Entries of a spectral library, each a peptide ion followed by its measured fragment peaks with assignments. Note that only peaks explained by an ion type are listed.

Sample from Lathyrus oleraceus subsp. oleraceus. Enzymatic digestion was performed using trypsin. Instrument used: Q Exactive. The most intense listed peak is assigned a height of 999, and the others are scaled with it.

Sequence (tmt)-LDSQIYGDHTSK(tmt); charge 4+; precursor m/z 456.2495
110.0715 684 immonium H
136.0756 551 immonium Y
225.0979 91 int. DH-CO
230.1700 619 whole tag
239.1136 76 int. HT
253.0928 144 int. DH
310.1142 142 int. GDH
315.2590 166 a1+
343.2538 365 b1+
376.2751 298 y1+
411.1601 31 int. GDHT
445.2970 32 y2-H2O+
458.2808 999 b2+
463.3073 825 y2+
473.1777 77 int. YGDH
517.3180 148 a3+
527.3021 203 b3-H2O+
545.3118 370 b3+
564.3547 818 y3+
645.3760 299 a4+
655.3605 85 b4-H2O+
673.3710 481 b4+
683.4043 382 y4-H2O+
701.4123 254 y4+
798.4294 81 y5-H2O+
855.4513 206 y6-H2O+
873.4620 175 y6+
1018.5140 199 y7-H2O+
1036.5244 220 y7+
How sure: 0.99

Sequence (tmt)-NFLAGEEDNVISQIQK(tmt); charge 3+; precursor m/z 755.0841
159.0763 46 int. GE-CO
187.0712 181 int. GE
216.0977 189 int. SQ
227.0659 85 int. ED-H2O
230.0770 90 int. DN
230.1700 506 whole tag
245.0764 53 int. ED
258.1082 53 int. AGE
298.1031 34 int. GEE-H2O
311.1709 44 int. ISQ-H2O
316.1134 48 int. GEE
316.2179 48 a1+
329.1810 59 int. ISQ
341.1086 84 int. EDN-H2O
344.2125 296 b1+
359.1191 50 int. EDN
376.2751 600 y1+
431.1403 53 int. GEED
463.2860 190 a2+
486.3239 75 y2-H2O+
487.3065 257 y2-NH3+
491.2809 601 b2+
504.3337 932 y2+
576.3699 134 a3+
604.3646 981 b3+
617.4173 452 y3+
647.4059 56 a4+
675.4015 999 b4+
727.4662 48 y4-H2O+
728.4488 93 y4-NH3+
732.4229 530 b5+
745.4757 118 y4+
815.4833 43 y5-NH3+
832.5077 420 y5+
833.4718 82 a6+
861.4651 704 b6+
945.5911 202 y6+
990.5077 220 b7+
1105.5353 575 b8+
1191.5840 75 a9+
1201.5667 39 b9-H2O+
1202.5582 76 b9-NH3+
1219.5780 636 b9+
1290.6538 47 a10+
1318.6486 286 b10+
How sure: 0.99

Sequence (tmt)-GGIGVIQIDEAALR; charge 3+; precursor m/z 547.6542
112.0872 14 immonium R-NH3
157.1335 24 int. AL-CO
158.0919 65 y1-NH3+
175.1189 203 y1+
185.1284 21 int. AL
201.0871 14 int. EA
214.1549 32 int. IQ-CO
217.0814 32 int. DE-CO
229.1183 28 int. ID
230.1699 87 whole tag
242.1496 48 int. IQ
245.0766 114 int. DE
259.1967 18 a1+
271.1762 79 y2-NH3+
272.1238 18 int. EAA
287.1917 34 b1+
288.2038 41 y2+
316.1135 123 int. DEA
316.2170 25 a2+
340.1505 34 int. IDE-H2O
342.2133 36 y3-NH3+
344.2127 140 b2+
358.1608 24 int. IDE
359.2395 52 y3+
387.1507 59 int. DEAA
429.1980 14 int. IDEA
429.3022 141 a3+
430.2776 168 y4+
457.2968 187 b3+
486.3231 41 a4+
514.3184 999 b4+
541.3094 43 y5-H2O+
559.3193 253 y5+
585.3917 456 a5+
613.3865 671 b5+
674.3461 251 y6+
698.4727 25 a6+
726.4702 117 b6+
787.4310 172 y7+
854.5263 47 b7+
897.4775 40 y8-H2O+
898.4648 95 y8-NH3+
915.4871 88 y8+
How sure: 0.99